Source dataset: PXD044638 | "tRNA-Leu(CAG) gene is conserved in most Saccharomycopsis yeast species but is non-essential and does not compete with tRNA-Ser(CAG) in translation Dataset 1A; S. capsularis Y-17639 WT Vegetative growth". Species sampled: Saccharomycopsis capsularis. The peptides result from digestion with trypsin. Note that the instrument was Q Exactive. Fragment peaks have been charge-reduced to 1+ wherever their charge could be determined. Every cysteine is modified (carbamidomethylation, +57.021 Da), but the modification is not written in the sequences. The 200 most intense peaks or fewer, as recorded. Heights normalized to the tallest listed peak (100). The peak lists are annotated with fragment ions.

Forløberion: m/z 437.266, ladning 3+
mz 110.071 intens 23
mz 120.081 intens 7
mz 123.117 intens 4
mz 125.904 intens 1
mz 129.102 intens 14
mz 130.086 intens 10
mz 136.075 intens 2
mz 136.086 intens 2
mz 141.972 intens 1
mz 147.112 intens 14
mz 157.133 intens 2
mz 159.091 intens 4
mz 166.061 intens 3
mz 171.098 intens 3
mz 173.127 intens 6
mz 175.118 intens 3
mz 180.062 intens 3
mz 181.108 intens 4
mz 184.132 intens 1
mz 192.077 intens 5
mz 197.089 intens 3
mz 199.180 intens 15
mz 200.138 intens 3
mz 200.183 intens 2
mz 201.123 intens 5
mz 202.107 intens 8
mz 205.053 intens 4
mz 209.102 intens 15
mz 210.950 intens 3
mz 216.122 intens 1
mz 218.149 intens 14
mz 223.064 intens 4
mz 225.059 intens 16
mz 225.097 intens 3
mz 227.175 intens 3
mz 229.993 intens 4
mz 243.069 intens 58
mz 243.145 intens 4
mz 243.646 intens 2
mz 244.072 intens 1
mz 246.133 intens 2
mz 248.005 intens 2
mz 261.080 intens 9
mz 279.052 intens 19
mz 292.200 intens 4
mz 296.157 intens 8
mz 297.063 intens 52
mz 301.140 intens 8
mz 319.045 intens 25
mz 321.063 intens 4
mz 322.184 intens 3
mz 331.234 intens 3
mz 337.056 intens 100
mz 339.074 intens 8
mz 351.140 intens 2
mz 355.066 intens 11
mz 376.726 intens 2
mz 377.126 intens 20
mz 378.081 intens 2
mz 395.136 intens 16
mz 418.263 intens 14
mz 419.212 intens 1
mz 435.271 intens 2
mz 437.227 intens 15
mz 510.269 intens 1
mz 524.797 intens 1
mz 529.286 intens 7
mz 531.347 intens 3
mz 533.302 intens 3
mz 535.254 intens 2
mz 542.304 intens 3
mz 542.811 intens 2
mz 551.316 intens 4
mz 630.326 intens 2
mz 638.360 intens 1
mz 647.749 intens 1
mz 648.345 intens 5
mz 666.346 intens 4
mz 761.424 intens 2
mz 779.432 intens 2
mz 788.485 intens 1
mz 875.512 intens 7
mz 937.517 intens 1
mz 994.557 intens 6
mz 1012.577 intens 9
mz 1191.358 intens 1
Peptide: unknown
Measured neutral mass: 1308.776 Da